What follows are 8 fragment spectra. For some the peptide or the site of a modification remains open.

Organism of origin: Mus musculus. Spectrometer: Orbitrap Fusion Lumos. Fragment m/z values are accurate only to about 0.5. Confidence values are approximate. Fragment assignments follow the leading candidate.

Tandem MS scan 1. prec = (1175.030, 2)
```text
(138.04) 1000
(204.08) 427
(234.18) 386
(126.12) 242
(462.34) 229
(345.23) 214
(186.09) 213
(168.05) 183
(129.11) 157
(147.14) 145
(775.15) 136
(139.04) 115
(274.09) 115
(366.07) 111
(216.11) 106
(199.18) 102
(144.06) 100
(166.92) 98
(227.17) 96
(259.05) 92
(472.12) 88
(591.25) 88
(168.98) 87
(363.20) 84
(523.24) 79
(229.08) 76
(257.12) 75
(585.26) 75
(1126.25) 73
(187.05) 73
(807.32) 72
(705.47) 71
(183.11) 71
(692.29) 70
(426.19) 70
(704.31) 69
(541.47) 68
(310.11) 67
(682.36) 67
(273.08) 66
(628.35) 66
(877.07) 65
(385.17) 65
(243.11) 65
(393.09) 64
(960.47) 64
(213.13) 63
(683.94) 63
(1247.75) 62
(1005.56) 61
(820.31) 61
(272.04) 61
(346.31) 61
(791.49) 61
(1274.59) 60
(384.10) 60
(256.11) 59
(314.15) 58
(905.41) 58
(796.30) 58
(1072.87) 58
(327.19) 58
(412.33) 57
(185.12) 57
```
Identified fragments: y(1) (147.14); y(2) (234.18); y(3) (363.20); y(4) (462.34); y(5) (591.25); y(6) (704.31); y(15)^2 (791.49); b(2) (259.05); y(1)-H2O (129.11); y(2)-H2O (216.11); y(3)-H2O (345.23); b(10)-H3PO4 (1005.56)
Putative IDs:
  EESTGPS[Phospho]PTHTGELAAIEVESK (tentative, 40%)
  EES[Phospho]TGPSPTHTGELAAIEVESK (speculative, 25%)
  EEST[Phospho]GPSPTHTGELAAIEVESK (speculative, 20%)
  EESTGPSPT[Phospho]HTGELAAIEVESK (speculative, 10%)
Protein match: Sorting nexin-15 (Snx15, Q91WE1)

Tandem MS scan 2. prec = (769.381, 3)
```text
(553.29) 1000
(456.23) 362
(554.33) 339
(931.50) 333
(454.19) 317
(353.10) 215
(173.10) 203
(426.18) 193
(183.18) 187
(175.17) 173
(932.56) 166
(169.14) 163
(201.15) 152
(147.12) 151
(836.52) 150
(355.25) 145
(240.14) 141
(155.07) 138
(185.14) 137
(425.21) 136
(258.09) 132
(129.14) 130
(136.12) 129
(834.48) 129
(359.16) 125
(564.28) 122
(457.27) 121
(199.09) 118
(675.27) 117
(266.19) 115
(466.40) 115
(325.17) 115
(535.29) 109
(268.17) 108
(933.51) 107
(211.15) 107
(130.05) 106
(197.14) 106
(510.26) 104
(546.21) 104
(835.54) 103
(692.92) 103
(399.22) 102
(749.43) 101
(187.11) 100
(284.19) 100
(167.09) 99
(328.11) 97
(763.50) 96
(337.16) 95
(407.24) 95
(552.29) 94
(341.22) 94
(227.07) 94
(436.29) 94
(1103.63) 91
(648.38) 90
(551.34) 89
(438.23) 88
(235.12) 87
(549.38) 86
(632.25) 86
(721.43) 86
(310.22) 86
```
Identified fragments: y(1) (147.12); y(3) (359.16); y(4) (456.23); y(5) (553.29); y(7) (749.43); y(8) (836.52); y(11) (1103.63); y(11)^2 (552.29); b(2) (211.15); y(1)-H2O (129.14); y(3)-H2O (341.22); y(5)-H2O (535.29); b(9)-H2O (834.48); a(2) (183.18); y(4)-H2O or a(5) (438.23); b(10)-H2O or y(9)-H2O (931.50); p-H2O^3 (763.50); y(4) iso1 (457.27); y(5) iso1 (554.33)
Putative IDs:
  LPPASTPTSPSS[Phospho]PGLSPVPPPDK (speculative, 35%)
  LPPASTPTS[Phospho]PSSPGLSPVPPPDK (speculative, 25%)
  LPPAST[Phospho]PTSPSSPGLSPVPPPDK (speculative, 10%)
  LPPASTPTSPS[Phospho]SPGLSPVPPPDK (speculative, 10%)

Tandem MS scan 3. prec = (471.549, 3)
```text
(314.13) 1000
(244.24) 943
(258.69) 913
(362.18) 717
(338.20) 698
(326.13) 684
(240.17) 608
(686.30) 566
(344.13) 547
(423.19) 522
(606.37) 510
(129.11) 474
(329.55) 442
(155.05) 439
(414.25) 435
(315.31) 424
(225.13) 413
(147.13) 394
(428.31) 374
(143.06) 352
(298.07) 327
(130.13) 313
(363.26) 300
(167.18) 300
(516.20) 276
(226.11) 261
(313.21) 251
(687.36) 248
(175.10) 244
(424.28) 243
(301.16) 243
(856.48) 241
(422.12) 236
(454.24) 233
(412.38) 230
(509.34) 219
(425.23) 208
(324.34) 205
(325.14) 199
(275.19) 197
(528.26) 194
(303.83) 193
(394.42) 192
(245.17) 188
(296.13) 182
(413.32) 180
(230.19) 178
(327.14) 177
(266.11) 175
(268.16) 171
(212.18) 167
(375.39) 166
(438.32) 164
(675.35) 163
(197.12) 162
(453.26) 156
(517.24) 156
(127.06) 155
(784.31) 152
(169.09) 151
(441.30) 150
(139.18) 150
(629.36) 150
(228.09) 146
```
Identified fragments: y(1) (147.13); y(2) (244.24); y(7) (784.31); b(2) (225.13); b(3) (362.18); b(4)^2 (230.19); b(5) (516.20); b(5)^2 (258.69); b(7) (686.30); b(8)^2 (394.42); b(12)^3 (423.19); y(1)-H2O (129.11); y(3)-H3PO4 (313.21); y(4)-H3PO4 (441.30); y(5)-H3PO4 (528.26); a(2) (197.12); b(3)-H2O or b(7)^2 (344.13); y(9)-H3PO4 or b(9)-H2O (856.48); b(7) iso1 (687.36)
Putative IDs:
  HSHPGLGTSQS[Phospho]PK (good, 95%)
Bond coverage: 9 of 12
Protein match: Calcium/calmodulin-dependent protein kinase type 1B (Pnck, Q9QYK9)

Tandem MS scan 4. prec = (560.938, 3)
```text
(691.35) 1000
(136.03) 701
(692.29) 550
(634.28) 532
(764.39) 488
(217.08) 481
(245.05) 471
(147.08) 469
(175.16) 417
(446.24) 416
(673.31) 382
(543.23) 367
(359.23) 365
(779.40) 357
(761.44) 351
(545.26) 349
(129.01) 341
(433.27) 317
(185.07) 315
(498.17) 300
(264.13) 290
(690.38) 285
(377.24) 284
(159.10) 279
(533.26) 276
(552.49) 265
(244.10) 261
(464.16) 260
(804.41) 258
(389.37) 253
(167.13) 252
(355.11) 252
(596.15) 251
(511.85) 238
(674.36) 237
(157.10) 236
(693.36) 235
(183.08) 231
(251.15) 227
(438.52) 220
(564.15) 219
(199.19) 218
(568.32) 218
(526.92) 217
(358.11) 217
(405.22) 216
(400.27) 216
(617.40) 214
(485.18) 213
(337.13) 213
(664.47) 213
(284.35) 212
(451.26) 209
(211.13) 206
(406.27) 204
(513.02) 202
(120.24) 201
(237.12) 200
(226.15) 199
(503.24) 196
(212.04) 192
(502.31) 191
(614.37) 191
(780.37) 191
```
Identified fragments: y(1) (175.16); y(3) (359.23); y(4) (446.24); y(5) (533.26); y(6) (634.28); y(7) (691.35); y(8) (804.41); y(9)^2 (438.52); y(11)^2 (543.23); b(5) (596.15); y(1)-H2O (157.10); y(2)-H2O (244.10); b(2)-H2O (217.08); b(5)-H3PO4 (498.17); b(8)-H3PO4 (779.40); y(7) iso1 (692.29); b(8)-H3PO4 iso1 (780.37)
Putative IDs:
  FSS[Phospho]PPPLAIGTSSPSR (tentative, 60%)
  FS[Phospho]SPPPLAIGTSSPSR (speculative, 35%)
Protein match: Ras-specific guanine nucleotide-releasing factor 1 (Rasgrf1, P27671)

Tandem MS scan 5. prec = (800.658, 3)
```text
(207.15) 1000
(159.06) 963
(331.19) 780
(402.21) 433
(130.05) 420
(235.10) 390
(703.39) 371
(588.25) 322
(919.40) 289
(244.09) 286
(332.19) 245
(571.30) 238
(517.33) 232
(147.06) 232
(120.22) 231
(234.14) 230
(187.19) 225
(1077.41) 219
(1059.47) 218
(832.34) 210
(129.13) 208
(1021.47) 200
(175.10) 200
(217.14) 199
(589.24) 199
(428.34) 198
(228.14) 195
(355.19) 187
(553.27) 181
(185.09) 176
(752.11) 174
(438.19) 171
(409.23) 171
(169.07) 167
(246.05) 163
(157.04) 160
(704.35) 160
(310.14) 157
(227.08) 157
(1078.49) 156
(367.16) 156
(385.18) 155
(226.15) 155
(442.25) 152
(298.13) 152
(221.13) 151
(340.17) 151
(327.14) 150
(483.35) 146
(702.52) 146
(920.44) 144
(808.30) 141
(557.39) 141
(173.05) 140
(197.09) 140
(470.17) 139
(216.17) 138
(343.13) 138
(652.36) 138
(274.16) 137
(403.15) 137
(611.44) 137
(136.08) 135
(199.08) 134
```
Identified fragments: y(1) (147.06); y(2) (234.14); y(3) (331.19); y(4) (402.21); y(5) (517.33); y(6) (588.25); y(7) (703.39); y(8) (832.34); y(9) (919.40); y(11) (1077.41); b(2) (235.10); b(4) (483.35); y(1)-H2O (129.13); y(1)-NH3 (130.05); y(2)-H2O (216.17); y(4)-NH3 (385.18); y(6)-NH3 (571.30); a(2) (207.15); y(2)-NH3 or b(2)-H2O (217.14); immonium W (159.06); y(4) iso1 (403.15); y(7) iso1 (704.35); y(9) iso1 (920.44)
Putative IDs:
  SFFTDGS[Phospho]LDSWGTSEDADAPSK (tentative, 40%)
  SFFTDGSLDS[Phospho]WGTSEDADAPSK (speculative, 30%)
  SFFT[Phospho]DGSLDSWGTSEDADAPSK (speculative, 15%)
  SFFTDGSLDSWGT[Phospho]SEDADAPSK (speculative, 5%)
Protein match: Rho GTPase-activating protein 23 (Arhgap23, Q69ZH9)

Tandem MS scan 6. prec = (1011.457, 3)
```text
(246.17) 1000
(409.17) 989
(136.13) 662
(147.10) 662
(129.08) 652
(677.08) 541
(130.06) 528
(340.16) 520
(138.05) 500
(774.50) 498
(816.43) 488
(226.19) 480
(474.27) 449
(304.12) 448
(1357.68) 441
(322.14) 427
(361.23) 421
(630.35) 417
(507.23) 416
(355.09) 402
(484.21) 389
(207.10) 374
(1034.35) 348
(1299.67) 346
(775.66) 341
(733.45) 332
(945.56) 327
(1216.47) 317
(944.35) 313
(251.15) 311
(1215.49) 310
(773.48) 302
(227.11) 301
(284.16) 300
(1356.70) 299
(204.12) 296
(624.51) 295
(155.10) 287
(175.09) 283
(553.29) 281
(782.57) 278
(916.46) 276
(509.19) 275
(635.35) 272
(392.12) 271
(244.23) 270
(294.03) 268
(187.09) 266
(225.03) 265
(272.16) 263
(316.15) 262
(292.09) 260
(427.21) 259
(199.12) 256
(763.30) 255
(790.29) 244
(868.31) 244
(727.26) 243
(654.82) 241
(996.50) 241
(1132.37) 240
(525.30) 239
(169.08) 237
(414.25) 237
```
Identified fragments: y(1) (147.10); y(2) (246.17); y(3) (361.23); y(4) (474.27); y(6) (630.35); y(8) (816.43); y(9) (945.56); y(12) (1299.67); y(13) (1356.70); y(26)^3 (944.35); b(3) (340.16); b(4) (427.21); b(10)^2 (525.30); b(14)^2 (782.57); y(1)-H2O (129.08); b(3)-H2O (322.14); b(11)-H2O (1132.37); b(12)-H3PO4 (1215.49); b(14)-H3PO4^2 (733.45); b(14)-H2O^2 (773.48); b(15)-H3PO4^2 (790.29); a(2) (175.09); b(4)-H2O or y(8)^2 (409.17); immonium Y (136.13)
Putative IDs:
  DSHSPEGS[Phospho]TATYHLLGPQEEGEGVLDVK (tentative, 45%)
  DSHSPEGST[Phospho]ATYHLLGPQEEGEGVLDVK (speculative, 25%)
  DSHS[Phospho]PEGSTATYHLLGPQEEGEGVLDVK (speculative, 15%)
  DSHSPEGSTAT[Phospho]YHLLGPQEEGEGVLDVK (speculative, 10%)
Protein match: Peroxisomal membrane protein PEX14 (Pex14, Q9R0A0)

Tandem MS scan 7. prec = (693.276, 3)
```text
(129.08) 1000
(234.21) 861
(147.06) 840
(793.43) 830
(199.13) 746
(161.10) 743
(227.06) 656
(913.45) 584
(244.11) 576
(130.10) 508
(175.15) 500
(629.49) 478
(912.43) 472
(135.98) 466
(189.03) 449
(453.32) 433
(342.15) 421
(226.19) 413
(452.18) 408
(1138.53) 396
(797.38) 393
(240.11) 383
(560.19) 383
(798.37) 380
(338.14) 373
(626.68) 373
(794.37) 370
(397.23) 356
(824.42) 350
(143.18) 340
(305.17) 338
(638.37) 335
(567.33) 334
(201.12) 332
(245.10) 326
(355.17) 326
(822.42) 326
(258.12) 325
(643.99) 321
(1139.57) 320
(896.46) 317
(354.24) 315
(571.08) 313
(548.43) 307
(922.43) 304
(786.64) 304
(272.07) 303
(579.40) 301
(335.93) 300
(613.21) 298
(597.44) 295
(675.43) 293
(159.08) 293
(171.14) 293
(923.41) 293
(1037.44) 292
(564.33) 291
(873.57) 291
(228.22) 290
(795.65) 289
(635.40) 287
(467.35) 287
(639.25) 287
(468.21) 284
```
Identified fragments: none made
Putative IDs: not identified

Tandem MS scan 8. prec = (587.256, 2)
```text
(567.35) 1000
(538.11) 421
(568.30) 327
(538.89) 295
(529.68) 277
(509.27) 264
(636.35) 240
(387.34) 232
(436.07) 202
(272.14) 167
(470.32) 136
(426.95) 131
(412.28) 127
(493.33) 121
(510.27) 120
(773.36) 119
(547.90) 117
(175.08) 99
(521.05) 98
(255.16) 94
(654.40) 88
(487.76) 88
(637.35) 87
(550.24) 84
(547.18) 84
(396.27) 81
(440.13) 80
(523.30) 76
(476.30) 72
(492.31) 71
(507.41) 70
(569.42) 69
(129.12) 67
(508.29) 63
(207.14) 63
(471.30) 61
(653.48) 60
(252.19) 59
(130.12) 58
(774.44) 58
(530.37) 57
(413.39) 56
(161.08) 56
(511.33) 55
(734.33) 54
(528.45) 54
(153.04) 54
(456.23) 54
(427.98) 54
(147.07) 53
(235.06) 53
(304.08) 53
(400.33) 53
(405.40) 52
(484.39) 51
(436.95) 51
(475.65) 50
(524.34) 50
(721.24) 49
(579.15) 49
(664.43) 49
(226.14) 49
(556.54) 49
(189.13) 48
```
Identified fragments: y(1) (175.08); y(2) (272.14); y(4) (470.32); y(5) (567.35); y(6) (734.33); y(8)^2 (493.33); b(2) (189.13); b(4) (440.13); y(5)-NH3 (550.24); y(6)-H3PO4 (636.35); y(7)-H3PO4 (773.36); y(7)-H3PO4^2 (387.34); y(9)-H3PO4^2 (487.76); b(5)-H3PO4 (509.27); a(2) (161.08); a(4) (412.28); y(2)-NH3 or b(5)-H3PO4^2 (255.16); p-H3PO4^2 (538.11); b(5)-H3PO4 iso1 (510.27); y(5) iso1 (568.30); y(6)-H3PO4 iso1 (637.35); y(7)-H3PO4 iso1 (774.44)
Putative IDs:
  TSNHS[Phospho]PPTPR (firm, 99%)
Bond coverage: 6 of 9
Protein match: Regulating synaptic membrane exocytosis protein 2 (Rims2, Q9EQZ7)